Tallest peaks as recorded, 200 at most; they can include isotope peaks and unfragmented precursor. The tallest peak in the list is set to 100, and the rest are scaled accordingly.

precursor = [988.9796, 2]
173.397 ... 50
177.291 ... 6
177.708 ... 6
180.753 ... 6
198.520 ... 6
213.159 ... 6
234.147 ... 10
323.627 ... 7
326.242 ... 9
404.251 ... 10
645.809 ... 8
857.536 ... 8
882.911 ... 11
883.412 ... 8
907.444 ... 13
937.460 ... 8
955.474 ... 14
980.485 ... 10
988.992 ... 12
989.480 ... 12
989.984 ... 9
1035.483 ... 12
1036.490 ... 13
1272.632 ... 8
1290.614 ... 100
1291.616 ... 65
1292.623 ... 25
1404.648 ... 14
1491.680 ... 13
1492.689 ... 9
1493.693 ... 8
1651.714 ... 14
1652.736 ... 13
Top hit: VLIC[+57.0215]SNPGTGASQC[+57.0215]GAGISK (prob. 0.90)
Chemical formula: C80H137N25O29S2
Calculated mass: 1975.9455 Da
Cleavages seen: 9 of 19
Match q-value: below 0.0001
Protein: Bacterial extracellular solute-binding protein (FEAC_02050, A0A0D8FX36)
Taxon: Ferrimicrobium acidiphilum
Observed mass: 1975.945 Da
Peptide ends: one end was not made by the enzyme
Stretches of unproven order: V1-L2, P7-T9, G10-A11, S12-A16, G17-I18, S19-K20
Assigned peaks: y14 = 1290.614; y14 isotope = 1291.616; y14 2nd isotope = 1292.623; y17 = 1651.714; y15 = 1404.648; y16 = 1491.680; y11 isotope = 1036.490; y9 = 907.444; y11 = 1035.483; y18++ = 882.911; y2 = 234.147; precursor-NH3++ = 980.485; y4 = 404.251; b3 = 326.242; y16 isotope = 1492.689; y14++ = 645.809; y18++ isotope = 883.412; y16 2nd isotope = 1493.693; b2 = 213.159

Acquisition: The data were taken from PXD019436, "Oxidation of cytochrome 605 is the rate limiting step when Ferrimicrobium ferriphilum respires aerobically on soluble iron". The sample under study is from Ferrimicrobium acidiphilum DSM 19497. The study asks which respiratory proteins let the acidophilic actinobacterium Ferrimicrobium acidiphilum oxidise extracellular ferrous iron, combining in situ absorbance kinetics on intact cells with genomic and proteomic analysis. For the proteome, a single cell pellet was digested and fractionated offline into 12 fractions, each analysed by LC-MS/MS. Recorded for this sample: run type: fraction series; strain: DSM 19497; material: cells; fraction: basic reverse phase fraction 09. Digestion enzyme: trypsin. Note that the data were acquired on Orbitrap Fusion with HCD fragmentation.